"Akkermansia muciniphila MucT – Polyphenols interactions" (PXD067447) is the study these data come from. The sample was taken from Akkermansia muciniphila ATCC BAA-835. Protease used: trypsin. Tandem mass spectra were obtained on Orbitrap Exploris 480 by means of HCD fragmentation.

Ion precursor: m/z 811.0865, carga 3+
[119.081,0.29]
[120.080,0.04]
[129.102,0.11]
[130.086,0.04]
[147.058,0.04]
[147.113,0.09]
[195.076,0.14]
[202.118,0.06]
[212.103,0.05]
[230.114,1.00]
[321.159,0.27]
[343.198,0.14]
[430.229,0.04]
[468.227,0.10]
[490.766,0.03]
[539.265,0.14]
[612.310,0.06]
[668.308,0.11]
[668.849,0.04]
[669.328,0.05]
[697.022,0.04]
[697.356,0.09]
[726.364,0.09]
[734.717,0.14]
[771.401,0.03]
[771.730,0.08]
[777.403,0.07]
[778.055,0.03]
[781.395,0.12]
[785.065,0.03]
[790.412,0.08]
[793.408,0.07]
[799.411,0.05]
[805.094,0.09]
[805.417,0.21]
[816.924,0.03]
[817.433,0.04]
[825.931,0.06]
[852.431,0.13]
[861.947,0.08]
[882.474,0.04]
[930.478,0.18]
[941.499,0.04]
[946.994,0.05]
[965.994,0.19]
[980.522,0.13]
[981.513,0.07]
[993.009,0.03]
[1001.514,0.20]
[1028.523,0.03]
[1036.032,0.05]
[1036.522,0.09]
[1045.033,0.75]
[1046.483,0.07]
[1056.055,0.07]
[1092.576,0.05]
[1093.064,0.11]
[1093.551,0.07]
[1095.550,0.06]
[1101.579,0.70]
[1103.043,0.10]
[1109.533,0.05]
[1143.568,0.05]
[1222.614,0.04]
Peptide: TQISAAHTREQLDKAIEAFC[Propionamide]K (0.90)
Mods: propionamide on C20
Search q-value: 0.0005
From protein: 2-amino-3-ketobutyrate coenzyme A ligase (kbl, B2ULD3)
Location: 370-390
Precursor neutral mass: 2430.238 Da
Residues whose order the peaks leave open: T8-E10
Peaks accounted for: 120.080 (imm. F), 129.102 (y1-H2O), 130.086 (y1-NH3), 147.113 (y1), 202.118 (a2), 212.103 (b2-H2O), 230.114 (b2), 321.159 (y2), 343.198 (b3), 430.229 (b4), 468.227 (y3), 490.766 (y8(2+)), 539.265 (y4), 612.310 (b11(2+)), 668.308 (y5), 668.849 (b12(2+)), 697.022 (y18(3+)), 697.356 (y18(3+) isotope), 726.364 (b13(2+)), 734.717 (y19(3+)), 777.403 (y20(3+)), 781.395 (y6), 790.412 (b14(2+)), 805.417 (prec-NH3(3+)), 816.924 (b15-H2O(2+)), 817.433 (b15-H2O(2+) isotope), 825.931 (b15(2+)), 852.431 (y7), 861.947 (y14(2+)), 882.474 (b16(2+)), 930.478 (y15(2+)), 946.994 (b17(2+)), 965.994 (y16(2+)), 980.522 (y8), 993.009 (y17-NH3(2+)), 1001.514 (y17(2+)), 1036.032 (y18-H2O(2+)), 1036.522 (y18-NH3(2+)), 1045.033 (y18(2+)), 1056.055 (b19(2+)), 1092.576 (y19-H2O(2+)), 1093.064 (y19-NH3(2+)), 1095.550 (b10), 1101.579 (y19(2+))